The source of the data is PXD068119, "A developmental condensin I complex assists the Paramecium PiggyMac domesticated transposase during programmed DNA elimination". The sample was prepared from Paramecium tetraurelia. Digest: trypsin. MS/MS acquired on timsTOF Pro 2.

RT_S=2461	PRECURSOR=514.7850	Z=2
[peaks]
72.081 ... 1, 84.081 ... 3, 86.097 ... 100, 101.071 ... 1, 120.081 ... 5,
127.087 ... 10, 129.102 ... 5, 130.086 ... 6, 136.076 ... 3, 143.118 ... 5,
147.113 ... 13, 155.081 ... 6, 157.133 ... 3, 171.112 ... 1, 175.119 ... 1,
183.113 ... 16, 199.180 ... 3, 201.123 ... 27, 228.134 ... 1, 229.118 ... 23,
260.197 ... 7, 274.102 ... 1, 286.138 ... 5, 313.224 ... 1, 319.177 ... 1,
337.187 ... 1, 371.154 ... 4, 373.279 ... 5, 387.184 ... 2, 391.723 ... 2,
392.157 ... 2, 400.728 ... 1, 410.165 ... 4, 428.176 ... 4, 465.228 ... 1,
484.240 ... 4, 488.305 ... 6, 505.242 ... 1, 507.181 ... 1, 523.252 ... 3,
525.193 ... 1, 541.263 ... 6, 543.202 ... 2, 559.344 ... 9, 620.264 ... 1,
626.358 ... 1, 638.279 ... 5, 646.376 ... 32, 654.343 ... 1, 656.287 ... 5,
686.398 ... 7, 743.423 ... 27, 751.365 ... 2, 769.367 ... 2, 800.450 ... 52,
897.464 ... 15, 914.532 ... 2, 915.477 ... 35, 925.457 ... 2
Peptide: LDGPSADIIK
Assignment confidence: firm, 99%
Not ruled out: none close
Mods: none | Calculated monoisotopic mass: 1027.5550 Da | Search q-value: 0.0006 | Precursor neutral mass: 1027.555 Da | Stretches of unproven order: none
Peak labels: 86.097: Imm-L/I, 800.450: y8+, 915.477: y9+, 646.376: y6+, 201.123: a2+, 743.423: y7+, 229.118: b2+, 897.464: y9-H2O+, 147.113: y1+, 127.087: GP-CO internal, 559.344: y5+, 260.197: y2+, 541.263: b6+, 130.086: y1-NH3+, 155.081: GP internal, 488.305: y4+, 286.138: b3+, 129.102: y1-H2O+, 373.279: y3+, 638.279: b7-H2O+, 656.287: b7+, 371.154: PSAD internal, 484.240: PSADI internal, 523.252: b6-H2O+, 84.081: Imm-K-NH3, 769.367: b8+, 387.184: SADI internal, 391.723: y8-H2O++, 751.365: b8-H2O+, 274.102: SAD internal, 400.728: y8++